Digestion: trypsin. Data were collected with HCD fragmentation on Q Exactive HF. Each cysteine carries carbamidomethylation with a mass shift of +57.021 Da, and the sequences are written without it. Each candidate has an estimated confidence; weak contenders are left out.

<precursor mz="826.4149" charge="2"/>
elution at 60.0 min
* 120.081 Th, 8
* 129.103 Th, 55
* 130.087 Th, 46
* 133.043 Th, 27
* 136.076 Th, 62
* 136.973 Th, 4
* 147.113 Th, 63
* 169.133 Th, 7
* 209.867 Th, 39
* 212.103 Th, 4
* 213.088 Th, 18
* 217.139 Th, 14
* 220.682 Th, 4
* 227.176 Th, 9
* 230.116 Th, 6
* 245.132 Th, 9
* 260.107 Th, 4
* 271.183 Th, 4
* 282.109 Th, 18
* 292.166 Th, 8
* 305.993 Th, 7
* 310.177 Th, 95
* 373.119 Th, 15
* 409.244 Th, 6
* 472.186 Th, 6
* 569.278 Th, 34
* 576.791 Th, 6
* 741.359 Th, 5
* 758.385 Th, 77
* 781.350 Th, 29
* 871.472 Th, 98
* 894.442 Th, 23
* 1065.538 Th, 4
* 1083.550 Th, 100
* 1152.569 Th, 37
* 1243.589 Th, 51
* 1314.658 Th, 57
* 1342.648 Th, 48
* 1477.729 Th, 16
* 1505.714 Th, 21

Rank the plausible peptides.
LMIREDLPDCVYK [99%]

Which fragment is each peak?
129.103 is y1-H2O+; 130.087 is y1-NH3+; 133.043 is immonium C(cam); 136.076 is immonium Y; 147.113 is y1+; 213.088 is internal-PD; 217.139 is a2+; 245.132 is b2+; 260.107 is internal-CV; 292.166 is y2-H2O+; 310.177 is y2+; 373.119 is internal-PDC; 409.244 is y3+; 472.186 is internal-PDCV; 569.278 is y4+; 741.359 is b6-NH3+; 758.385 is b6+; 781.350 is y6+; 871.472 is b7+; 894.442 is y7+; 1065.538 is b9-H2O+; 1083.550 is b9+; 1243.589 is b10+; 1314.658 is a11+; 1342.648 is b11+; 1505.714 is b12+

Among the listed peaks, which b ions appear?
b2, b6, b7, b9, b10, b11 and b12.